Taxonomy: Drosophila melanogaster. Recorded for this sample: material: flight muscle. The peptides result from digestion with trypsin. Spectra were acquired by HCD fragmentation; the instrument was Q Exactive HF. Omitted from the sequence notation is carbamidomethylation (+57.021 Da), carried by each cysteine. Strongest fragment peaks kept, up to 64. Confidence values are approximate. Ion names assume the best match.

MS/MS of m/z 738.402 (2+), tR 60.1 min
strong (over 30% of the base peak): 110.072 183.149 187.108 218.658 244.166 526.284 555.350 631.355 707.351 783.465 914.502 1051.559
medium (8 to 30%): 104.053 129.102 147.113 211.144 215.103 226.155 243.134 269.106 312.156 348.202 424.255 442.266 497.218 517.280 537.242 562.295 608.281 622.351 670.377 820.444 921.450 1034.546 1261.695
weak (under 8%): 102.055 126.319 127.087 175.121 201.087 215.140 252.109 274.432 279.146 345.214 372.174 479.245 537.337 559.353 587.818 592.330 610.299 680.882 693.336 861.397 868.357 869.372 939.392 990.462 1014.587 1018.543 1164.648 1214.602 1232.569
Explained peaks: 147.113 [y1] | 244.166 [y2] | 345.214 [y3] | 442.266 [y4] | 555.350 [y5] | 670.377 [y6] | 783.465 [y7] | 914.502 [y8] | 1051.559 [y9] | 526.284 [y9++] | 1164.648 [y10] | 1261.695 [y11] | 631.355 [y11++] | 680.882 [y12++] | 215.103 [b2] | 312.156 [b3] | 562.295 [b5] | 693.336 [b6] | 921.450 [b8] | 129.102 [y1-H2O] | 226.155 [y2-H2O] | 424.255 [y4-H2O] | 537.337 [y5-H2O] | 517.280 [y9-H2O++] | 622.351 [y11-H2O++] | 187.108 [a2] | 183.149 [int(PI-CO)] | 211.144 [int(PI)] | 269.106 [int(HM)] | 348.202 [int(PIH)] | 479.245 [int(PIHM)] | 497.218 [int(HMID)] | 592.330 [int(PIHMI)] | 707.351 [int(PIHMID)] | 104.053 [imm. M] | 110.072 [imm. H]
First choice: DVPIHMIDLPTPK, very high
Molecular formula: C67H110N16O19S | Monoisotopic mass: 1474.7854 Da | Share of listed intensity explained: 77% | Backbone bonds with an ion: 12 of 12 | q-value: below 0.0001 | From protein: PDZ and LIM domain protein Zasp (Zasp52, A1ZA47)